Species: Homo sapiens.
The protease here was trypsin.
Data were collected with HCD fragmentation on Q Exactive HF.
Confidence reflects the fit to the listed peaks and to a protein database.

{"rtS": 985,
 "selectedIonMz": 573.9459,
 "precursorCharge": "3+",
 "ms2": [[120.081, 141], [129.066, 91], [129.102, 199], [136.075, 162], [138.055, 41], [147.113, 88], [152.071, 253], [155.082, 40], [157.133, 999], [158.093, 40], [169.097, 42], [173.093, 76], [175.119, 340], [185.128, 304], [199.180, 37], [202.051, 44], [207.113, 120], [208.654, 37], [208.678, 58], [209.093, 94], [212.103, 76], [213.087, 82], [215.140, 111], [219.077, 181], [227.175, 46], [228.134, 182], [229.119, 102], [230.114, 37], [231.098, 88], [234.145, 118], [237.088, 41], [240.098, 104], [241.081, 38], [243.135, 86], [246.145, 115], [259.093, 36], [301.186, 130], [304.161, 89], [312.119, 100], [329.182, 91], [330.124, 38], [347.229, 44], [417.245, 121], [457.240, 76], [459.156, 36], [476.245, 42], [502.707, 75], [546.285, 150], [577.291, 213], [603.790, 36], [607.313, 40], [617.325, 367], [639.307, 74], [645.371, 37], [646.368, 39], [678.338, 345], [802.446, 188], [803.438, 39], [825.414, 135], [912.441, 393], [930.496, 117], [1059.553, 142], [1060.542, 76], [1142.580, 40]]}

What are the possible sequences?
ALEEAM[Oxidation]EQK[Carbamidomethyl]AELER
Match confidence: fairly high

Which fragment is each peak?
{"a2": 157.13, "y1-NH3": 158.09, "y1": 175.12, "b2": 185.13, "y2": 304.16, "y3": 417.25, "y7-NH3²⁺": 457.24, "y4": 546.29, "y9²⁺": 603.79, "y10-CH4SO²⁺": 607.31, "y5": 617.33, "y10²⁺": 639.31, "y6": 802.45, "y7": 930.50, "y8": 1059.55, "y9-CH4SO": 1142.58}

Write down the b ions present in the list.
b2.

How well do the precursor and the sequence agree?
Referenced to the computed m/z of 573.9454, the error is +0.8 ppm.